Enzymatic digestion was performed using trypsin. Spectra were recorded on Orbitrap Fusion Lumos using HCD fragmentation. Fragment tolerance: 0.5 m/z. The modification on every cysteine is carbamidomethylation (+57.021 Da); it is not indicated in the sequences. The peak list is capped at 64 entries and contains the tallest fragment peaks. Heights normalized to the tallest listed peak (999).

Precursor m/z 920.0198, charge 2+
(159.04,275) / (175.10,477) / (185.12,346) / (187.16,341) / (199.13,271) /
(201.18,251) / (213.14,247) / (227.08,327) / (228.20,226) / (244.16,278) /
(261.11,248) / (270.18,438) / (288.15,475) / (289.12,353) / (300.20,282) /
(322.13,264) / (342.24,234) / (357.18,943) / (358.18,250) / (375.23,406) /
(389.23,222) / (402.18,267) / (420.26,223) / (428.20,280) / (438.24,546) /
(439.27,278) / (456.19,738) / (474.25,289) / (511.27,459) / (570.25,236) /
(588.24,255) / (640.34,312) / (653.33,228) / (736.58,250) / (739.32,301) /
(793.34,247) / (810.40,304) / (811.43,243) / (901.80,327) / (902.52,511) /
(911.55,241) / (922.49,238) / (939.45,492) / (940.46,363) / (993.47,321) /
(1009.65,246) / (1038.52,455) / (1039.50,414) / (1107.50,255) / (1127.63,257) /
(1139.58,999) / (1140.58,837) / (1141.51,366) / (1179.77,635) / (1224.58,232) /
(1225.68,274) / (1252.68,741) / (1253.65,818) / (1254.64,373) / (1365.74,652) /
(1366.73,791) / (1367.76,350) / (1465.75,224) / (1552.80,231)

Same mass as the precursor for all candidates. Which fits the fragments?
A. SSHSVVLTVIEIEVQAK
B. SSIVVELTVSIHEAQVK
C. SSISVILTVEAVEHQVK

Best fit: C

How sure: almost certain
Peak identities: 1139.58 is y10+, 357.18 is b4-H2O+, 1140.58 is y10+ isotope, 1252.68 is y11+, 456.19 is b5-H2O+, 1365.74 is y12+, 939.45 is y8+, 175.10 is b2+, 288.15 is b3+, 511.27 is y4+, 1038.52 is y9+, 270.18 is b3-H2O+, 375.23 is b4+, 940.46 is y8+ isotope, 640.34 is y5+, 810.40 is y7+, 739.32 is y6+, 474.25 is b5+, 358.18 is b4-H2O+ isotope, 793.34 is y7-NH3+, 922.49 is y8-NH3+, 570.25 is y10++ or b6-NH3+, 1465.75 is b14+